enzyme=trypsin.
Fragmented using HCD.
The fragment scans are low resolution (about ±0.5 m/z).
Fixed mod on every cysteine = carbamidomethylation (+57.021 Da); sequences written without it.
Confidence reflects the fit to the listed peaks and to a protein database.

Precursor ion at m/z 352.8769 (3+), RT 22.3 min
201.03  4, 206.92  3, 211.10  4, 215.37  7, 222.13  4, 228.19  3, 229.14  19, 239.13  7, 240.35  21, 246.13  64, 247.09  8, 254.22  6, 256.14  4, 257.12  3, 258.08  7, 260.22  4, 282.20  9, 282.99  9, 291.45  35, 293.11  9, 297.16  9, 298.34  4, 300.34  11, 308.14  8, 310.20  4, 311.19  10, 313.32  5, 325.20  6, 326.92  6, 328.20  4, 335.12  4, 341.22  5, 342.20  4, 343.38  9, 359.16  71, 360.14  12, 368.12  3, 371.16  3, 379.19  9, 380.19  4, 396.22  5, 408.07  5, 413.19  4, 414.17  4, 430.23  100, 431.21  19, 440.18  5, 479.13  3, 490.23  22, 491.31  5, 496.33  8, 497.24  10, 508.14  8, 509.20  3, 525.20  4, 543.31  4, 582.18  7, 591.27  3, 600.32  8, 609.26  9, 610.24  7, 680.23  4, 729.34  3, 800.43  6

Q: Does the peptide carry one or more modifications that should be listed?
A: No reportable modification.

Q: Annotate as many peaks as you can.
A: 246.13 [y2], 359.16 [y3], 430.23 [y4], 543.31 [y5], 600.32 [y6], 729.34 [y7], 800.43 [y8], 328.20 [b3], 239.13 [b2-H2O], 311.19 [b3-NH3], 609.26 [b6-H2O], 360.14 [y3 iso1], 431.21 [y4 iso1]

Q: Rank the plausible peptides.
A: {"QKAEGLAIAR": "99%"}

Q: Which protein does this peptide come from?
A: Bifunctional homocysteine S-methyltransferase/5,10-methylenetetrahydrofolate reductase (yitJ, O06745), residues 558 to 567.